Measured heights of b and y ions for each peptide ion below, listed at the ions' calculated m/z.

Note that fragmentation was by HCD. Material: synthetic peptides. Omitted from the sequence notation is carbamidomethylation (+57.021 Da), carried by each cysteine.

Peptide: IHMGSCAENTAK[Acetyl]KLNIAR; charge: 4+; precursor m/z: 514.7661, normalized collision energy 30
    (175.119; 110) = y1
    (246.156; 60) = y2
    (251.150; 290) = b2
    (343.641; 210) = b6 2+
    (357.735; 200) = y6 2+
    (382.191; 110) = b3
    (442.787; 390) = y7 2+
    (473.283; 310) = y4
    (478.306; 599) = y8 2+
    (528.830; 599) = y9 2+
    (585.851; 999) = y10 2+
    (586.367; 769) = y5
    (650.373; 689) = y11 2+
    (685.891; 210) = y12 2+
    (686.275; 310) = b6
    (714.462; 360) = y6
    (757.312; 390) = b7
    (884.568; 100) = y7
    (886.355; 80) = b8
    (955.605; 90) = y8

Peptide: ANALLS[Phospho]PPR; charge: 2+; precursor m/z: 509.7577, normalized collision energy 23
    (175.119; 100) = y1
    (186.087; 490) = b2
    (257.124; 729) = b3
    (272.172; 20) = y2
    (369.224; 420) = y3
    (370.208; 320) = b4
    (381.699; 70) = y6 2+
    (417.218; 140) = y7 2+
    (474.239; 90) = y8 2+
    (483.293; 110) = b5
    (536.223; 549) = y4
    (649.307; 999) = y5
    (762.391; 539) = y6
    (833.428; 500) = y7

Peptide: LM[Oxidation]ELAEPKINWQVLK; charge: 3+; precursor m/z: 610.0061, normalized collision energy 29
    (147.113; 90) = y1
    (260.197; 110) = y2
    (261.127; 270) = b2
    (359.265; 50) = y3
    (390.169; 220) = b3
    (487.324; 30) = y4
    (503.253; 50) = b4
    (514.816; 30) = y8 2+
    (563.343; 559) = y9 2+
    (574.291; 30) = b5
    (627.864; 30) = y10 2+
    (663.382; 270) = y11 2+
    (673.403; 40) = y5
    (703.333; 50) = b6
    (719.924; 270) = y12 2+
    (735.376; 20) = b12 2+
    (784.446; 999) = y13 2+
    (787.446; 140) = y6
    (857.963; 340) = y14 2+
    (900.530; 120) = y7
    (1028.625; 10) = y8
    (1125.678; 180) = y9
    (1254.720; 20) = y10
    (1325.758; 20) = y11

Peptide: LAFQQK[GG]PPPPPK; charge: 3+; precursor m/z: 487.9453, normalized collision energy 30
    (147.113; 160) = y1
    (185.128; 240) = b2
    (244.166; 170) = y2
    (268.166; 70) = y5 2+
    (316.692; 300) = y6 2+
    (332.197; 50) = b3
    (341.218; 440) = y3
    (415.730; 40) = b6 2+
    (437.761; 70) = y7 2+
    (438.271; 879) = y4
    (460.255; 90) = b4
    (464.256; 50) = b7 2+
    (501.790; 30) = y8 2+
    (535.324; 579) = y5
    (565.819; 30) = y9 2+
    (588.314; 160) = b5
    (632.377; 999) = y6
    (639.354; 140) = y10 2+
    (674.872; 130) = y11 2+
    (830.452; 80) = b6
    (874.515; 50) = y7
    (1002.573; 50) = y8

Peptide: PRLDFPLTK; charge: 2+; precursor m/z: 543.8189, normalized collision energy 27
    (147.113; 444) = y1
    (248.160; 777) = y2
    (363.700; 555) = b6 2+
    (458.297; 222) = y4
    (470.766; 222) = b8 2+
    (482.272; 777) = b4
    (605.366; 555) = y5
    (629.341; 555) = b5
    (839.477; 999) = b7
    (940.525; 333) = b8

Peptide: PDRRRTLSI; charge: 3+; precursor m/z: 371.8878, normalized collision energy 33
    (132.102; 961) = y1
    (213.087; 461) = b2
    (219.134; 596) = y2
    (263.148; 58) = b4 2+
    (295.187; 115) = y5 2+
    (341.199; 231) = b5 2+
    (373.238; 115) = y6 2+
    (391.723; 211) = b6 2+
    (448.265; 404) = b7 2+
    (451.288; 211) = y7 2+
    (491.781; 999) = b8 2+
    (508.802; 38) = y8 2+
    (525.289; 77) = b4
    (589.367; 96) = y5
    (982.554; 38) = b8

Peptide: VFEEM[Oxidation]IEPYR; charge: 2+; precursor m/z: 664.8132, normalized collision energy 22
    (175.119; 80) = y1
    (247.144; 529) = b2
    (338.182; 20) = y2
    (376.187; 200) = b3
    (412.702; 30) = y6 2+
    (435.235; 999) = y3
    (477.223; 80) = y7 2+
    (505.229; 110) = b4
    (541.745; 210) = y8 2+
    (564.278; 549) = y4
    (615.279; 370) = y9 2+
    (652.265; 150) = b5
    (677.362; 300) = y5
    (765.349; 190) = b6
    (824.397; 260) = y6
    (894.391; 310) = b7
    (953.440; 390) = y7
    (1082.482; 679) = y8
    (1154.507; 30) = b9
    (1229.551; 70) = y9

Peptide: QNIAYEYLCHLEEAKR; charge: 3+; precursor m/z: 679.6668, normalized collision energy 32
    (175.119; 390) = y1
    (243.109; 450) = b2
    (303.214; 30) = y2
    (356.193; 180) = b3
    (374.251; 160) = y3
    (441.743; 240) = y7 2+
    (503.294; 160) = y4
    (521.759; 260) = y8 2+
    (578.301; 280) = y9 2+
    (632.336; 430) = y5
    (659.832; 529) = y10 2+
    (724.354; 629) = y11 2+
    (745.420; 420) = y6
    (805.885; 999) = y12 2+
    (841.404; 999) = y13 2+
    (882.479; 480) = y7
    (897.946; 400) = y14 2+
    (954.967; 100) = y15 2+
    (1042.510; 450) = y8
    (1155.594; 180) = y9
    (1318.657; 50) = y10

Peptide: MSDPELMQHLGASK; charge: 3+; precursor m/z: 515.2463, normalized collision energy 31
    (147.113; 70) = y1
    (219.080; 110) = b2
    (234.145; 70) = y2
    (305.182; 20) = y3
    (334.107; 60) = b3
    (362.203; 130) = y4
    (436.226; 20) = y8 2+
    (475.287; 90) = y5
    (492.768; 80) = y9 2+
    (557.290; 50) = y10 2+
    (605.816; 999) = y11 2+
    (612.346; 130) = y6
    (663.330; 150) = y12 2+
    (673.286; 20) = b6
    (706.846; 170) = y13 2+
    (740.405; 90) = y7
    (871.445; 200) = y8
    (984.530; 140) = y9
    (1113.572; 50) = y10
    (1210.625; 30) = y11

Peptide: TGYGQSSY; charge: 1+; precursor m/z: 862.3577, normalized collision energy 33
    (159.076; 190) = b2
    (182.081; 549) = y1
    (269.113; 539) = y2
    (322.140; 999) = b3
    (356.145; 430) = y3
    (379.161; 729) = b4
    (507.220; 539) = b5
    (594.252; 370) = b6
    (704.289; 180) = y6

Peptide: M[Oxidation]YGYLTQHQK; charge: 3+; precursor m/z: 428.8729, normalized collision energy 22
    (147.113; 40) = y1
    (206.619; 20) = y3 2+
    (270.648; 30) = y4 2+
    (275.171; 80) = y2
    (311.106; 100) = b2
    (321.172; 250) = y5 2+
    (368.127; 40) = b3
    (377.714; 350) = y6 2+
    (412.230; 150) = y3
    (459.246; 400) = y7 2+
    (487.756; 999) = y8 2+
    (531.191; 80) = b4
    (540.289; 110) = y4
    (569.288; 450) = y9 2+
    (641.337; 190) = y5
    (754.421; 60) = y6

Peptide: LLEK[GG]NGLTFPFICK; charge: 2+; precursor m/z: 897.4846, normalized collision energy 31
    (147.113; 60) = y1
    (227.175; 150) = b2
    (307.143; 639) = y2
    (356.218; 60) = b3
    (420.228; 190) = y3
    (513.278; 40) = y8 2+
    (567.296; 40) = y4
    (598.356; 120) = b4
    (664.349; 999) = y5
    (687.874; 30) = b11 2+
    (712.399; 110) = b5
    (719.879; 180) = y11 2+
    (769.420; 50) = b6
    (784.401; 140) = y12 2+
    (811.417; 320) = y6
    (840.943; 150) = y13 2+
    (882.504; 70) = b7
    (912.465; 430) = y7
    (983.552; 60) = b8
    (1025.549; 110) = y8
    (1082.570; 440) = y9
    (1130.620; 100) = b9
    (1196.613; 460) = y10
    (1374.742; 40) = b11
    (1438.751; 80) = y11
    (1567.794; 70) = y12

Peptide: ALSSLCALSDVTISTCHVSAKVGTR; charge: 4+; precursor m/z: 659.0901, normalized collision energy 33
    (175.119; 210) = y1
    (185.128; 340) = b2
    (272.160; 100) = b3
    (333.188; 170) = y3
    (359.193; 60) = b4
    (432.257; 140) = y4
    (472.277; 50) = b5
    (472.586; 40) = y13 3+
    (477.778; 100) = y9 2+
    (557.793; 150) = y10 2+
    (560.352; 100) = y5
    (608.317; 270) = y11 2+
    (631.389; 80) = y6
    (632.307; 90) = b6
    (644.339; 50) = y18 3+
    (651.833; 999) = y12 2+
    (703.344; 130) = b7
    (708.375; 549) = y13 2+
    (718.421; 480) = y7
    (721.361; 70) = y20 3+
    (758.899; 729) = y14 2+
    (808.433; 300) = y15 2+
    (816.428; 60) = b8
    (817.489; 240) = y8
    (865.946; 240) = y16 2+
    (903.460; 40) = b9
    (909.462; 699) = y17 2+
    (954.548; 190) = y9
    (966.004; 340) = y18 2+
    (1001.523; 220) = y19 2+
    (1018.487; 90) = b10
    (1081.538; 140) = y20 2+
    (1114.579; 120) = y10
    (1215.626; 60) = y11
    (1302.658; 220) = y12
    (1415.742; 40) = y13
    (1516.790; 40) = y14